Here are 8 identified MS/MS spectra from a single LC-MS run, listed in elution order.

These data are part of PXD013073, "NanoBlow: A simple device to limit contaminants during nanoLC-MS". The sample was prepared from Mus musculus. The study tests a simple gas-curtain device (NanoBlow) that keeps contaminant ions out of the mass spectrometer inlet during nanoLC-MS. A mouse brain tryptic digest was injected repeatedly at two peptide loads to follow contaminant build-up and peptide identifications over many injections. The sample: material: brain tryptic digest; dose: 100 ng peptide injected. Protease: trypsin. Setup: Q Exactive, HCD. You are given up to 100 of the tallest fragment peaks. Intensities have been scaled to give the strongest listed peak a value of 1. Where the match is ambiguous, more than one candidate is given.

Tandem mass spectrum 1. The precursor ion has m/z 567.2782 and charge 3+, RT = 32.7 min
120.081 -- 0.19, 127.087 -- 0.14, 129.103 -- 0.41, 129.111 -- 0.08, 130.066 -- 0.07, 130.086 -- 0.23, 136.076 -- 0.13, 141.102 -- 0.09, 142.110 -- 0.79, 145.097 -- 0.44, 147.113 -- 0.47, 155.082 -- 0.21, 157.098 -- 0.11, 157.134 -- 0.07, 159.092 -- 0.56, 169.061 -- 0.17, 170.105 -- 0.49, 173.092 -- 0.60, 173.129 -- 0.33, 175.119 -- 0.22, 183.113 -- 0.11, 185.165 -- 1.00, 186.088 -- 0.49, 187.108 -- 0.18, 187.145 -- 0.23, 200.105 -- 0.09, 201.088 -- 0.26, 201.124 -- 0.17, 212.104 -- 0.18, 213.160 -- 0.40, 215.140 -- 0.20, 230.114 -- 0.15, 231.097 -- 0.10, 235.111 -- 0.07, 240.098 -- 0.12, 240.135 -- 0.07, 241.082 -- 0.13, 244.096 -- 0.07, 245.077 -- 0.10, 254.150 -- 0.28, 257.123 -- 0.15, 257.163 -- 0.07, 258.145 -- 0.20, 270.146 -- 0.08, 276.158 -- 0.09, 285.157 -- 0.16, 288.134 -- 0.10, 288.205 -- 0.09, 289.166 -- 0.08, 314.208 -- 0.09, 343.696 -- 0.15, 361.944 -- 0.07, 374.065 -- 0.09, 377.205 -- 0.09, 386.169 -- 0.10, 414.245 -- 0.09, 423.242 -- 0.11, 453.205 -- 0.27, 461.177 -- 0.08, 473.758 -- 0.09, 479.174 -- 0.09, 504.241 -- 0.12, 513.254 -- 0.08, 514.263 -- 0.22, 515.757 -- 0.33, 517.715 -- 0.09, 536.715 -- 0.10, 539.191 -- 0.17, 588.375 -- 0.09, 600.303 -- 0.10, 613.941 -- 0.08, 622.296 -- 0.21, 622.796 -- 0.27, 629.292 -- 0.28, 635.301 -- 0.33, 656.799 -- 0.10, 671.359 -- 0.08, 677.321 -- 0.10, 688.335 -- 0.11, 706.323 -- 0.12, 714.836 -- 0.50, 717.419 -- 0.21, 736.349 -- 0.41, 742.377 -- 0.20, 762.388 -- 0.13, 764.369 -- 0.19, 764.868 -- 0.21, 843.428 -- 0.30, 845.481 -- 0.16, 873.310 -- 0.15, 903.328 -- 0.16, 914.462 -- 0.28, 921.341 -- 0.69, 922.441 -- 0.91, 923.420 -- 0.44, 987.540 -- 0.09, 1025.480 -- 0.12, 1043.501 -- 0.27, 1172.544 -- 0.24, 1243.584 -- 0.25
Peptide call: ATVGQAEEATIDHTEK
Conf.: very strong
Calculated monoisotopic mass: 1698.8061 Da | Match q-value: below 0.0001
Fragment annotation: 129.103 is y1-H2O, 130.066 is y2-NH3^2, 130.086 is y1-NH3, 145.097 is a2, 147.113 is y1, 155.082 is b2-H2O, 173.092 is b2, 254.150 is b3-H2O, 257.123 is int. GQA, 258.145 is y2-H2O, 276.158 is y2, 285.157 is int. VGQ, 377.205 is y3, 386.169 is int. GQAE, 513.254 is y9-H2O^2, 514.263 is y4, 622.296 is y11^2, 622.796 is y11^2 iso1, 629.292 is y5, 677.321 is y12-H2O^2, 706.323 is y13-NH3^2, 714.836 is y13^2, 742.377 is y6, 764.369 is y14^2, 764.868 is y14^2 iso1, 843.428 is y7, 914.462 is y8, 1025.480 is y9-H2O, 1043.501 is y9, 1172.544 is y10, 1243.584 is y11

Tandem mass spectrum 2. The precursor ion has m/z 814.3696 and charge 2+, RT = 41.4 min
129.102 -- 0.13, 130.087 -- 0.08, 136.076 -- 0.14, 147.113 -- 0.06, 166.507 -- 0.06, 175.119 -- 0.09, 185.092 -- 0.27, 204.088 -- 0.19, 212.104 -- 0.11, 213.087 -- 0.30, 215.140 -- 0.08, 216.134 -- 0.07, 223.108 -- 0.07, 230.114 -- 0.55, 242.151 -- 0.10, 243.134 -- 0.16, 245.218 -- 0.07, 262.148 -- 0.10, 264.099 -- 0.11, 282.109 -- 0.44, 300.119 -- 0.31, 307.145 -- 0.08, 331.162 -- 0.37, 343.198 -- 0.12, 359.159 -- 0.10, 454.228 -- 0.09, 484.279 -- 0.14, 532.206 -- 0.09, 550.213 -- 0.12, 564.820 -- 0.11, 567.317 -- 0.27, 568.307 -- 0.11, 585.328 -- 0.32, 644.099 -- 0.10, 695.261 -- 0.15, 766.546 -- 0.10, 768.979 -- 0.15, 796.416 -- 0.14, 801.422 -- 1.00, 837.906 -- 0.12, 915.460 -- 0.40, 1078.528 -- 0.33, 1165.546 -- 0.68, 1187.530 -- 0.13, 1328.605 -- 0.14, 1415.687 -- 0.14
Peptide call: DPSYSYNPSGQGLSR
Conf.: very strong
Calculated monoisotopic mass: 1626.7274 Da | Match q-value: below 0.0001
Fragment annotation: 136.076 is imm(Y), 175.119 is y1, 185.092 is a2, 212.104 is int. NP, 213.087 is b2, 262.148 is y2, 282.109 is b3-H2O, 300.119 is b3, 532.206 is b5-H2O, 550.213 is b5, 695.261 is b6-H2O, 801.422 is y8, 915.460 is y9, 1078.528 is y10, 1165.546 is y11, 1328.605 is y12

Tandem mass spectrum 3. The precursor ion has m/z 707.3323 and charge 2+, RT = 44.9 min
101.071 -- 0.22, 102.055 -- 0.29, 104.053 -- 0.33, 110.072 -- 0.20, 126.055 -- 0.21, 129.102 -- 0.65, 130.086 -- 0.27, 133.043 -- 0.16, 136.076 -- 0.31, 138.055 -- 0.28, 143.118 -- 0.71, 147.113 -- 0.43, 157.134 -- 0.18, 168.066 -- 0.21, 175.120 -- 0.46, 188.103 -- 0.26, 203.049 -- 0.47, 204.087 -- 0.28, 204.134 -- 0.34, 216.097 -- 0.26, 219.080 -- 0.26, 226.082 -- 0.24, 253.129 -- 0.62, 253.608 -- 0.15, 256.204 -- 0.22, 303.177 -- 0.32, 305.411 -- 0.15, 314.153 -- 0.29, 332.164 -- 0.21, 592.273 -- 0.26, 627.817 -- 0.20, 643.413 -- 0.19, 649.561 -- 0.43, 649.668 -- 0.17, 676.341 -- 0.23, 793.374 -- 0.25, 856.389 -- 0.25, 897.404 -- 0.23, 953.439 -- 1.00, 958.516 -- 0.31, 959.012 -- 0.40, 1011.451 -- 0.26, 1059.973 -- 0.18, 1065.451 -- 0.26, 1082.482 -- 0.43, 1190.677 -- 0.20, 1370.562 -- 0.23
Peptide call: MSLANTGFSSDQR
Conf.: very strong
Calculated monoisotopic mass: 1412.6354 Da | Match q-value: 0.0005
Fragment annotation: 101.071 is imm(Q), 104.053 is imm(M), 175.120 is y1, 219.080 is b2, 303.177 is y2, 314.153 is b3-H2O, 332.164 is b3, 592.273 is y5, 897.404 is y8, 1011.451 is y9, 1065.451 is y10-NH3, 1082.482 is y10

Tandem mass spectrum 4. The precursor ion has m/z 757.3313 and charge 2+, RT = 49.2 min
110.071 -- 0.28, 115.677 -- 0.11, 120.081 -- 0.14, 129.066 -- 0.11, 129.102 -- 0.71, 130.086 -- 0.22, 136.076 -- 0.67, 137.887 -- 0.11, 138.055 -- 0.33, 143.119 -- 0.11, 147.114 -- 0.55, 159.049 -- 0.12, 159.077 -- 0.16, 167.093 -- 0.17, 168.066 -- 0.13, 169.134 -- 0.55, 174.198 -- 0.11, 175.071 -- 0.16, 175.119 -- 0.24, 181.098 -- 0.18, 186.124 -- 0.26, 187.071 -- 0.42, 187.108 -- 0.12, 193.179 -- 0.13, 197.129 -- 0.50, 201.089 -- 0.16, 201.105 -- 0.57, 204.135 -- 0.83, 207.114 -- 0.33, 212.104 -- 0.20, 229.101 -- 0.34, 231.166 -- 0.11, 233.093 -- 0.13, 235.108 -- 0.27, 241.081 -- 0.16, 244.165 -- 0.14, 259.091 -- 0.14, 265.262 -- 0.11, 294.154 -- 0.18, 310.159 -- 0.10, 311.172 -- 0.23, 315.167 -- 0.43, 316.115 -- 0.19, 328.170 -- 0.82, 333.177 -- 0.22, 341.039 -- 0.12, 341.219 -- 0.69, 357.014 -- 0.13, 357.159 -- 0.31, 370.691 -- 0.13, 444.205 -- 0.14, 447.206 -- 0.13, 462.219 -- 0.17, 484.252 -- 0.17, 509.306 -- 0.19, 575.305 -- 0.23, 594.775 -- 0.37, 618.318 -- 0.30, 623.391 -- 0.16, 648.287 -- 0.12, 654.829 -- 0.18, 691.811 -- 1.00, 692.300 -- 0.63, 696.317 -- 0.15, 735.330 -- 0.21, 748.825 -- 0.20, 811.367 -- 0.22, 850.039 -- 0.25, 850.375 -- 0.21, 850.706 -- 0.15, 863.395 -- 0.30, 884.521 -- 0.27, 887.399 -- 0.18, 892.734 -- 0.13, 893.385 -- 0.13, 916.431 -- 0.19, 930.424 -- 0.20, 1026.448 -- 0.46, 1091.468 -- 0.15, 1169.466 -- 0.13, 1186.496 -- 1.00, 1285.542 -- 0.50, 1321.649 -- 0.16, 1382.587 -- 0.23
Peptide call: MPVC[+57.0215]YQC[+57.0215]LEEGK
Conf.: very strong
Calculated monoisotopic mass: 1512.6411 Da | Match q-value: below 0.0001
Fragment annotation: 129.102 is y1-H2O, 130.086 is y1-NH3, 136.076 is imm(Y), 147.114 is y1, 159.077 is int. EG-CO, 169.134 is int. PV-CO, 186.124 is y2-H2O, 187.071 is int. EG, 187.108 is y2-NH3, 197.129 is int. PV, 201.105 is a2, 204.135 is y2, 229.101 is b2, 241.081 is int. EE-H2O, 259.091 is int. EE, 310.159 is b3-H2O, 315.167 is y3-H2O, 316.115 is int. EEG, 328.170 is b3, 333.177 is y3, 357.159 is int. PVC[+57.0215], 444.205 is y4-H2O, 462.219 is y4, 575.305 is y5, 691.811 is y11^2, 735.330 is y6, 748.825 is p-NH3^2, 863.395 is y7, 1026.448 is y8, 1169.466 is y9-NH3, 1186.496 is y9, 1285.542 is y10, 1382.587 is y11

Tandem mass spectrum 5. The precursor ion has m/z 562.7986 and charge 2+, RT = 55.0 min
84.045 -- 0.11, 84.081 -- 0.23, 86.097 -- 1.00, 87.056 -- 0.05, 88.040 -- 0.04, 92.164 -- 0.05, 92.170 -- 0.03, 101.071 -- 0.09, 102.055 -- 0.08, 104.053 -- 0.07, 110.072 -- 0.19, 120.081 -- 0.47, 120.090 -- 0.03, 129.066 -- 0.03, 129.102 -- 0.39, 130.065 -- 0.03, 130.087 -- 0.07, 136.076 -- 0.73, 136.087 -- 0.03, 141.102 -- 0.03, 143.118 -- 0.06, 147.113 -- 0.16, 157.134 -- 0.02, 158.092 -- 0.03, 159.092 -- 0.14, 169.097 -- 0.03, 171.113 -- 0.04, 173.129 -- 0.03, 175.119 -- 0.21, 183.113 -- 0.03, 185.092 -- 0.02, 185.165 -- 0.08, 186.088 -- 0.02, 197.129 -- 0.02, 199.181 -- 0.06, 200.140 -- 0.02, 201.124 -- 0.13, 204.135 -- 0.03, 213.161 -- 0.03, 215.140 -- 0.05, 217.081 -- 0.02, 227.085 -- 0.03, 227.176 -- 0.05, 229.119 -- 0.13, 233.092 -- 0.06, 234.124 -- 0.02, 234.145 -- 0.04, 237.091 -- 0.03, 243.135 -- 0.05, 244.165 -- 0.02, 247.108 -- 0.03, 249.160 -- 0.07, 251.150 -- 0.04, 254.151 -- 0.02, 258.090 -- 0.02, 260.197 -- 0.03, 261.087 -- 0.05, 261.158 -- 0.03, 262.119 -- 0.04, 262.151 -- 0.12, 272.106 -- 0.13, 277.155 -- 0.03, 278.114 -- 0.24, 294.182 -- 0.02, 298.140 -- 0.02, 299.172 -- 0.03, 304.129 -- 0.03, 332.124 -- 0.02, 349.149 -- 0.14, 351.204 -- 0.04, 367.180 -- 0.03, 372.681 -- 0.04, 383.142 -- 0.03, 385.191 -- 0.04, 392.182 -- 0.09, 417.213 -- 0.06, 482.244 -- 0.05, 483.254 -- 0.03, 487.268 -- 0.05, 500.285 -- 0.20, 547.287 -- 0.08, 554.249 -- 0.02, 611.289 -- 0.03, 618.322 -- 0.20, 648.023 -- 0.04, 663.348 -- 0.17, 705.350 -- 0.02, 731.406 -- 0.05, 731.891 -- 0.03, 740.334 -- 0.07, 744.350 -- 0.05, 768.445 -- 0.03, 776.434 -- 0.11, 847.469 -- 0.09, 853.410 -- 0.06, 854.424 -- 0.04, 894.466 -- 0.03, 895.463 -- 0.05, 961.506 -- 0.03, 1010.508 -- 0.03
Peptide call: YNALYPLDR
Conf.: very strong
Calculated monoisotopic mass: 1123.5662 Da | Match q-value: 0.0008
Fragment annotation: 86.097 is imm(L/I), 87.056 is imm(N), 88.040 is imm(D), 136.076 is imm(Y), 158.092 is y1-NH3, 175.119 is y1, 261.087 is b2-NH3, 278.114 is b2, 299.172 is int. NAL, 332.124 is b3-NH3, 349.149 is b3, 483.254 is y4-NH3, 500.285 is y4, 663.348 is y5, 776.434 is y6, 847.469 is y7, 961.506 is y8

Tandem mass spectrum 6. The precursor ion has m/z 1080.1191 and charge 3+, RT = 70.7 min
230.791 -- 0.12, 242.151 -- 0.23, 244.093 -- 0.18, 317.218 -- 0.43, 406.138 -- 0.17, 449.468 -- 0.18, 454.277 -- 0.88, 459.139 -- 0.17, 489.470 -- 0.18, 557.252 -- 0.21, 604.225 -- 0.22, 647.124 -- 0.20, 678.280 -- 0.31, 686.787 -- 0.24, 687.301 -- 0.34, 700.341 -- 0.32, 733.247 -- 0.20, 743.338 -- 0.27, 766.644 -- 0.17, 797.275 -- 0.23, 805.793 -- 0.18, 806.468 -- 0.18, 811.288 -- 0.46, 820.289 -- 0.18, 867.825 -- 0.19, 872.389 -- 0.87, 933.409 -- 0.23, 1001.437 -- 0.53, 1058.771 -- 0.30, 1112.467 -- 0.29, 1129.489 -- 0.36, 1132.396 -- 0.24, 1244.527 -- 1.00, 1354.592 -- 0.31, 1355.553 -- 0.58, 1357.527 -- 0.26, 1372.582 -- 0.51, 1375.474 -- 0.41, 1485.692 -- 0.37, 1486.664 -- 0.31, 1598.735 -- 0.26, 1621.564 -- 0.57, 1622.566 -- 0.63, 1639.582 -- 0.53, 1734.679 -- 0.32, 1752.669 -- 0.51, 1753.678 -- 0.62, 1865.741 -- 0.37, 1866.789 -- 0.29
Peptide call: QEFDTMEDHAGDYTLLQDQEGDMDHGLK
Conf.: strong
Calculated monoisotopic mass: 3237.3503 Da | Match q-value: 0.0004
Fragment annotation: 242.151 is int. LQ, 244.093 is int. QD, 317.218 is y3, 454.277 is y4, 604.225 is b5-NH3, 678.280 is y12-NH3^2, 686.787 is y12^2, 700.341 is y6, 743.338 is y13^2, 872.389 is y8, 1001.437 is y9, 1112.467 is y10-NH3, 1129.489 is y10, 1244.527 is y11, 1354.592 is y12-H2O, 1355.553 is y12-NH3, 1372.582 is y12, 1485.692 is y13, 1598.735 is y14, 1753.678 is b15, 1866.789 is b16

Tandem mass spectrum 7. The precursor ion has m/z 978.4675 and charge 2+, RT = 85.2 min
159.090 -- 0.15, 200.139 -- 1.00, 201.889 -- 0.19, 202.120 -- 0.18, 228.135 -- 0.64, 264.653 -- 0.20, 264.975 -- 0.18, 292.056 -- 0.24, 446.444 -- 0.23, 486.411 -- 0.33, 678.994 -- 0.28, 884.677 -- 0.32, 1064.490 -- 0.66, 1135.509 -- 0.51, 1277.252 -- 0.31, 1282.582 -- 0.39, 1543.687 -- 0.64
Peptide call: NLGQGGFFASLC[+57.0215]WQDQK
Conf.: strong
Calculated monoisotopic mass: 1954.8996 Da | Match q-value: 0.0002
Fragment annotation: 159.090 is imm(W), 200.139 is a2, 228.135 is b2, 1064.490 is y8, 1135.509 is y9, 1282.582 is y10, 1543.687 is y13

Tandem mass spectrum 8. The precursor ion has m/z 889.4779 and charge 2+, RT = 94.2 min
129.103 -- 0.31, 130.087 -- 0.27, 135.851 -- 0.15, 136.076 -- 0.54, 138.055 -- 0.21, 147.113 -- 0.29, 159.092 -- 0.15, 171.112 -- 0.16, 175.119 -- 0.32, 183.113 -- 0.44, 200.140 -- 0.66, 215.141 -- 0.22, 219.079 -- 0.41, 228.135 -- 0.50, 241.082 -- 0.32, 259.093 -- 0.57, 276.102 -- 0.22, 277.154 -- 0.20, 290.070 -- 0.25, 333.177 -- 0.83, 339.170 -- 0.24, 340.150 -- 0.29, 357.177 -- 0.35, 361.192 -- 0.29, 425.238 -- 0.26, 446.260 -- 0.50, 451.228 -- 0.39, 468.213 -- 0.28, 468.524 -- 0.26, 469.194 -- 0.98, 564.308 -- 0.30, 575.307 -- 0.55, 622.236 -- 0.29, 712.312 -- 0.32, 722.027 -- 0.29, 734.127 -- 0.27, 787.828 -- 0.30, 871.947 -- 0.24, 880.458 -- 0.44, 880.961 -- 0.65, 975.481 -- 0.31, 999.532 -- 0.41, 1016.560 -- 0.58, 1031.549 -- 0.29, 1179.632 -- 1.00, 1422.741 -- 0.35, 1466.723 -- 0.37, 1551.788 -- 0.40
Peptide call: QVEELYQSLLELGEK
Conf.: very strong
Calculated monoisotopic mass: 1776.9145 Da | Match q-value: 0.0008
Fragment annotation: 129.103 is y1-H2O, 130.087 is y1-NH3, 136.076 is imm(Y), 147.113 is y1, 171.112 is int. LG, 200.140 is a2, 228.135 is b2, 241.082 is int. EE-H2O, 259.093 is int. EE, 277.154 is int. LY, 333.177 is y3, 339.170 is b3-H2O, 340.150 is b3-NH3, 357.177 is b3, 446.260 is y4, 468.213 is b4-H2O, 469.194 is b4-NH3, 575.307 is y5, 880.458 is p-H2O^2, 880.961 is p-NH3^2, 999.532 is y9-NH3, 1016.560 is y9, 1179.632 is y10